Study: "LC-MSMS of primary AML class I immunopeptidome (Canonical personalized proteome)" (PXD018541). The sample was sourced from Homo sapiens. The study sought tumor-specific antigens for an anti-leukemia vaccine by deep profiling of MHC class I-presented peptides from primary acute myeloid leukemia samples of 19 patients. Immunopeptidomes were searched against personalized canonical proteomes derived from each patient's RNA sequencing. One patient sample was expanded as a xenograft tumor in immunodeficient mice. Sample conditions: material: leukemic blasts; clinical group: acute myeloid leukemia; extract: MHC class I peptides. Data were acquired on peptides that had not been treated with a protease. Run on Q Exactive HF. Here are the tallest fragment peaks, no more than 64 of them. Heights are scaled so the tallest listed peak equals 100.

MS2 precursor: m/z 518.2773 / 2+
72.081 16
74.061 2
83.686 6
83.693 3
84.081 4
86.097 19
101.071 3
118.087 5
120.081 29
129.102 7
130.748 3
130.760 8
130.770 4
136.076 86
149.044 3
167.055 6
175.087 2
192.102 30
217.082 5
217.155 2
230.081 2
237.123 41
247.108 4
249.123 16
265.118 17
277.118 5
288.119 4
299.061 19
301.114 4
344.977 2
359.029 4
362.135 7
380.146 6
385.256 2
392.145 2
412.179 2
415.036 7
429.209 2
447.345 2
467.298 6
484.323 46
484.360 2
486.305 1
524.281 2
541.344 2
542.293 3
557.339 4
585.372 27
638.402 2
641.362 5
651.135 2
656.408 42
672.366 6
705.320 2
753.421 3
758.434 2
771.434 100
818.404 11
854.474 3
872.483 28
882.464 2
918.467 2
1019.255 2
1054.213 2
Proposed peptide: YTDATPLRV - very high, 99%
Elemental formula: C46H74N12O15
Theoretical neutral mass: 1034.5397 Da
Species: Homo sapiens
Measured neutral mass: 1034.540 Da
Annotated peaks: {"72.081": "immonium V", "74.061": "immonium T", "86.097": "immonium L/I", "118.087": "y1", "136.076": "immonium Y", "217.082": "int. TD", "237.123": "a2", "247.108": "b2-H2O", "265.118": "b2", "288.119": "int. TDA", "362.135": "b3-H2O", "380.146": "b3", "467.298": "y4-NH3", "484.323": "y4", "585.372": "y5", "638.402": "y6-H2O", "656.408": "y6", "753.421": "y7-H2O", "771.434": "y7", "854.474": "y8-H2O", "872.483": "y8", "918.467": "b8"}